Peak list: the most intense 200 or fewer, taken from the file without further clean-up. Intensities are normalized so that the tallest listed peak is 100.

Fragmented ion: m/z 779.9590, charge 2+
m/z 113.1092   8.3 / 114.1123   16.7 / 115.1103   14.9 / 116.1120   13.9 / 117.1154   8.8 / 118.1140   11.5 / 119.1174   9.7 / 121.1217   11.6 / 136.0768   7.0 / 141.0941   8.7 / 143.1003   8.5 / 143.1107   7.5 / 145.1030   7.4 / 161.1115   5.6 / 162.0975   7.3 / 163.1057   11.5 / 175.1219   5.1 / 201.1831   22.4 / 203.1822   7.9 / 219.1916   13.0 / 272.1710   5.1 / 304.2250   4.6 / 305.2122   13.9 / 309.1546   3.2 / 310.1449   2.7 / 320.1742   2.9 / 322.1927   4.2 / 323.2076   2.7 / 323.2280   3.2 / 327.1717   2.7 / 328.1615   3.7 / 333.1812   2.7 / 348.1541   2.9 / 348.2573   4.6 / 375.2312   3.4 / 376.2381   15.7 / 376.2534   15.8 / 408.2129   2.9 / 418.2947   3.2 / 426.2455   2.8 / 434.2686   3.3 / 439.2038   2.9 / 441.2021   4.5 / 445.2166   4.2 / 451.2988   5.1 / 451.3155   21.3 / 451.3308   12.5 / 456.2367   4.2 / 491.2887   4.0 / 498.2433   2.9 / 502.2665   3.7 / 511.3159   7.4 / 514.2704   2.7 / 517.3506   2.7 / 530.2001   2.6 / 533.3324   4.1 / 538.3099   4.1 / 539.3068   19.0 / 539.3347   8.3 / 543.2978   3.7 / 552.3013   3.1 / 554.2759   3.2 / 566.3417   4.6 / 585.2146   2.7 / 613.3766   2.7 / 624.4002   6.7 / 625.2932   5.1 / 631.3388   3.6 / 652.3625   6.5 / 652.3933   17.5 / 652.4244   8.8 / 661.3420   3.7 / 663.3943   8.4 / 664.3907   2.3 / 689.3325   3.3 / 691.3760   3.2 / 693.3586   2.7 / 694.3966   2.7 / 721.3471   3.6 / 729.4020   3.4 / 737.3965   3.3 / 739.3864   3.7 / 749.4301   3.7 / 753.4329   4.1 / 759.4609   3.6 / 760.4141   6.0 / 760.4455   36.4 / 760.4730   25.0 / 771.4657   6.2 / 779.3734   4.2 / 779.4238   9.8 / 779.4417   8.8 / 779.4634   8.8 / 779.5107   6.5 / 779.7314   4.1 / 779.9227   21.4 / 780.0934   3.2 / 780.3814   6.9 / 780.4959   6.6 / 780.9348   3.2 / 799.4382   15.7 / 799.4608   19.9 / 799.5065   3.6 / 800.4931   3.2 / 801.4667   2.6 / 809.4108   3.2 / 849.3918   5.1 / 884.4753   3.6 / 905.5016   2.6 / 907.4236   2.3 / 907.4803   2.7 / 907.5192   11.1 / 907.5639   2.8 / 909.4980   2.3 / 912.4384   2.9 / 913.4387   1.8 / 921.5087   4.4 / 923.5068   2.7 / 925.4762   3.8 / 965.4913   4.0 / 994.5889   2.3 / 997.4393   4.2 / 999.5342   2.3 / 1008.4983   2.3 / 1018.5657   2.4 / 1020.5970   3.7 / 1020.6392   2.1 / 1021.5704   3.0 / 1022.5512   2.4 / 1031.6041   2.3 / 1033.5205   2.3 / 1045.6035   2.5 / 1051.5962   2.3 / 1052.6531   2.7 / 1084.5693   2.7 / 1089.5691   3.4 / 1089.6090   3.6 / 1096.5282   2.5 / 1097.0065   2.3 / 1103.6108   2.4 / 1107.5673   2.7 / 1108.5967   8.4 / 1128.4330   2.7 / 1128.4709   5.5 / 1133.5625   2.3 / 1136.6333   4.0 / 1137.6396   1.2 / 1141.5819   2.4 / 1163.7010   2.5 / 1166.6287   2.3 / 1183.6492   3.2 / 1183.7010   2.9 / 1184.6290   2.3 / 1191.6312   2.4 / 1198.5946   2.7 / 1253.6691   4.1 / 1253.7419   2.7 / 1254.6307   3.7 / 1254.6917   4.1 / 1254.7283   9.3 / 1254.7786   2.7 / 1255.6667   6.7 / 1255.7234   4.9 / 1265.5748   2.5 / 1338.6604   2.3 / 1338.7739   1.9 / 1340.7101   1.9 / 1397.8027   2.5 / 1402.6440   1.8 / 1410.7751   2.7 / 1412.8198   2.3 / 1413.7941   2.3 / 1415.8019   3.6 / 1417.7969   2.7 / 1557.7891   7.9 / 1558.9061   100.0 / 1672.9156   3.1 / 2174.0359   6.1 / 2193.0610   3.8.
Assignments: 113.1092 [tag reporter], 114.1123 [tag reporter], 115.1103 [tag reporter], 116.1120 [tag reporter], 117.1154 [tag reporter], 118.1140 [tag reporter], 119.1174 [tag reporter], 121.1217 [tag reporter], 136.0768 [Imm-Y], 305.2122 [intact tag], 451.3155 [y1], 511.3159 [a2], 539.3068 [b2], 566.3417 [y2], 624.4002 [a3], 652.3933 [b3], 663.3943 [y3], 760.4455 [y4], 771.4657 [a4], 799.4608 [b4], 907.5192 [y5], 1020.5970 [y6], 1108.5967 [b7], 1166.6287 [y7-NH3], 1183.6492 [y7], 1558.9061 [parent]
Best hit: (itraq8)-AYLFPPDK(itraq8) [0.99]
Modifications: an iTRAQ 8-plex tag on the N-terminus and an iTRAQ 8-plex tag on K8; Molecular formula: C61[13C]14H115N15[15N]2O18; Monoisotopic mass: 1557.9016 Da; Mass error: +1.2 ppm; Explained intensity: 36%; Bonds covered: 7 of 7; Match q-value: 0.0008

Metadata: Biological source: Arachis hypogaea. Sample details: run type: fraction series; material: shell; extract: high-pH reversed-phase peptide fraction; itraq channels: mixed treatment conditions. Proteins were proteolysed with trypsin. Instrument: TripleTOF 5600.